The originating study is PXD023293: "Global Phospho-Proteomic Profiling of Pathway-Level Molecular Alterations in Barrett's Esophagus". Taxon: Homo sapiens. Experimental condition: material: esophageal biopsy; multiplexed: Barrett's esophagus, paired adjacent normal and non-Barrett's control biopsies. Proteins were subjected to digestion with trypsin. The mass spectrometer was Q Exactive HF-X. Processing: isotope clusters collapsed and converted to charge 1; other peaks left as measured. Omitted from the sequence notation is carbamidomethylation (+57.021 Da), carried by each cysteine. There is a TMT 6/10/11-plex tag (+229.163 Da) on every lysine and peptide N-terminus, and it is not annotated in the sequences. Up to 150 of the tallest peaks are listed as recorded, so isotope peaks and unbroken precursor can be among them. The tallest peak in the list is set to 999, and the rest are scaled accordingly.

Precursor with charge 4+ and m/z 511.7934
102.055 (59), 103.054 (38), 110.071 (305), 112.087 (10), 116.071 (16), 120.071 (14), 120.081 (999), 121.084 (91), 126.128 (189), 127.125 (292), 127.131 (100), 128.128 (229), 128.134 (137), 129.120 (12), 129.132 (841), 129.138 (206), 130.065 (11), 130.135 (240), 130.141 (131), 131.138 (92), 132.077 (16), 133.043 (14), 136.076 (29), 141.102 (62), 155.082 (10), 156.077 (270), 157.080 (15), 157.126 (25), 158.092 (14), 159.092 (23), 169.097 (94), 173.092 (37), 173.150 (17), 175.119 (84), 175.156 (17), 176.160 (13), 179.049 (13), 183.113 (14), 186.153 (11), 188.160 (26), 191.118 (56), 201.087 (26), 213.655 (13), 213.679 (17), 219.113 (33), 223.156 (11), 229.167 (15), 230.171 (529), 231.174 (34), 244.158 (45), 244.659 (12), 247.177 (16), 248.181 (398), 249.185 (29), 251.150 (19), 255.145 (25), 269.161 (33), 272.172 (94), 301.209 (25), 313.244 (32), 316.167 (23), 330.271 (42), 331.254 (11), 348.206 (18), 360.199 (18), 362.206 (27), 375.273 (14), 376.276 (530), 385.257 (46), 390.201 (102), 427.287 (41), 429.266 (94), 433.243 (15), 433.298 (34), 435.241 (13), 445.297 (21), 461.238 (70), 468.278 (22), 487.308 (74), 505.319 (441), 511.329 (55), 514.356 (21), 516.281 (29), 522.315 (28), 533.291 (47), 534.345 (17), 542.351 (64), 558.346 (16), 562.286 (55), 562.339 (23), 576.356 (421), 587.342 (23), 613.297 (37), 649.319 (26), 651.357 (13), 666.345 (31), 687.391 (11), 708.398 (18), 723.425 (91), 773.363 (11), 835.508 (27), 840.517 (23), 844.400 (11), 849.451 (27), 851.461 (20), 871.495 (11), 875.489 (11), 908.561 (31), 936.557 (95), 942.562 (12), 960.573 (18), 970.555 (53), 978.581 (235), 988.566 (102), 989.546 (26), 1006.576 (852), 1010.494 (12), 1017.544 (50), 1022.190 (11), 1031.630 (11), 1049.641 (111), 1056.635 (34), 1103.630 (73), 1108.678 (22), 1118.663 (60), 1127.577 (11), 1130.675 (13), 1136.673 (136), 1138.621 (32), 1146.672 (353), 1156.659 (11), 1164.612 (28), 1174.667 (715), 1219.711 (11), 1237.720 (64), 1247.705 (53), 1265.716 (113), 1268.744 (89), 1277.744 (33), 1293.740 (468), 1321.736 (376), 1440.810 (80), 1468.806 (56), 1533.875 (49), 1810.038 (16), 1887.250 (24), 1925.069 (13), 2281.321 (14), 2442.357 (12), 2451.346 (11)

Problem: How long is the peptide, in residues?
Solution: Peptide length = 12 residues.

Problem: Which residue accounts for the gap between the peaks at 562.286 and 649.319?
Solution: Between the peaks lies a gap of 87.033, matching serine (S), for which the residue mass is 87.032.

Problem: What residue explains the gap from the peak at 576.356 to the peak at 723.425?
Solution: The gap amounts to 147.069; the matching residue is phenylalanine (F) at residue mass 147.068.

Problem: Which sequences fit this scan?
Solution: CATSKPAFFAEK, 99%

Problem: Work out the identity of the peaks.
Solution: immonium E at 102.055 | immonium F at 120.081 | immonium F M+1 at 121.084 | reporter at 126.128 | reporter at 127.125 | reporter at 127.131 | reporter at 128.128 | reporter at 128.134 | reporter at 129.132 | reporter at 129.138 | reporter at 130.135 | reporter at 130.141 | reporter at 131.138 | immonium C(cam) at 133.043 | int PA-CO at 141.102 | int AT-H2O at 155.082 | int PA at 169.097 | int AT at 173.092 | int AF-CO at 191.118 | int AE at 201.087 | int AF at 219.113 | tag ion at 230.171 | tag ion M+1 at 231.174 | y2-H2O++ at 244.158 | y2-H2O++ M+1 at 244.659 | int PAF at 316.167 | a1 at 362.206 | y1 at 376.276 | b1 at 390.201 | int SK-H2O at 427.287 | a2 at 433.243 | int SK at 445.297 | b2 at 461.238 | y2-H2O at 487.308 | y2 at 505.319 | int SKP at 542.351 | y3-H2O at 558.346 | b3 at 562.286 | y3 at 576.356 | b4 at 649.319 | y4 at 723.425 | a5 at 978.581 | b5-H2O at 988.566 | b5-NH3 at 989.546 | b5 at 1006.576 | b6 at 1103.630 | a7 at 1146.672 | b7-H2O at 1156.659 | b7 at 1174.667 | a8 at 1293.740 | b8 at 1321.736 | a9 at 1440.810 | b9 at 1468.806

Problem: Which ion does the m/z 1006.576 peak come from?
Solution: m/z 1006.576 is labelled b5, which refers to the first 5 residues (CATSK), charge 1+.

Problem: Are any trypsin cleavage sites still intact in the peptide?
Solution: No, none.

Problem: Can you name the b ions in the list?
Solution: b1, b2, b3, b4, b5, b6, b7, b8 and b9.